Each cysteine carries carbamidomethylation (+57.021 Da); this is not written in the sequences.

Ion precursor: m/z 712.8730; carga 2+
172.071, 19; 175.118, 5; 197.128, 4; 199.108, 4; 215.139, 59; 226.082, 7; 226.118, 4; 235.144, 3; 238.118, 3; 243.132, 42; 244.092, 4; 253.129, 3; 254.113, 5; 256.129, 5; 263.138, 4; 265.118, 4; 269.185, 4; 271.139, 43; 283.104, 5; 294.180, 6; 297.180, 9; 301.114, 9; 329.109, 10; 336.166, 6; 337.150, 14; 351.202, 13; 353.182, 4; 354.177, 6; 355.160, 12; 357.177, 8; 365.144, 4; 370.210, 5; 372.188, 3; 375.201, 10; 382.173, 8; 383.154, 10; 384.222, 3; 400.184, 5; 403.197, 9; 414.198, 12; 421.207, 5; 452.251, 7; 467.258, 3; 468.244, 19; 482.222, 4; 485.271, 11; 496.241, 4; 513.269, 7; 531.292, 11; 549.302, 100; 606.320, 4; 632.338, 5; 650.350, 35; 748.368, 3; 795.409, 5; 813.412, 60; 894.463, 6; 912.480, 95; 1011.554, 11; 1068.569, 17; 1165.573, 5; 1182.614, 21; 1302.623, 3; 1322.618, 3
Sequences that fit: {"LENGVVYTPTGFK": "99%"}
Chemical formula: C66H101N15O20; Monoisotopic mass: 1423.7347 Da; Bonds covered: 10 of 12; Protein match: 3-methylmercaptopropionyl-CoA dehydrogenase (SPO2915, Q5LPD3); Residues: 66-78; Neutral mass: 1423.731 Da
Fragment ions: 172.071 internal-NG, 199.108 internal-TP, 215.139 a2, 226.082 internal-EN-H2O, 235.144 internal-VY-CO, 238.118 internal-PTG-H2O, 243.132 b2, 244.092 internal-EN, 256.129 internal-PTG, 263.138 internal-VY, 265.118 internal-YT, 271.139 internal-NGV, 283.104 internal-ENG-H2O, 294.180 y2, 301.114 internal-ENG, 351.202 y3, 357.177 b3, 370.210 internal-NGVV, 400.184 internal-ENGV, 403.197 internal-PTGF, 414.198 b4, 452.251 y4, 485.271 a5, 496.241 b5-NH3, 513.269 b5, 531.292 y5-H2O, 549.302 y5, 632.338 y6-H2O, 650.350 y6, 795.409 y7-H2O, 813.412 y7, 894.463 y8-H2O, 912.480 y8, 1011.554 y9, 1068.569 y10, 1182.614 y11

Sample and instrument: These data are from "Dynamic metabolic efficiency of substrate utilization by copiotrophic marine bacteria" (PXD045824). The study's record names Alteromonas macleodii and Ruegeria pomeroyi DSS-3. The sample: strain: DSS-3; material: cells; medium: acetate. Enzymatic digestion was performed using trypsin. MS/MS acquired on Orbitrap Fusion.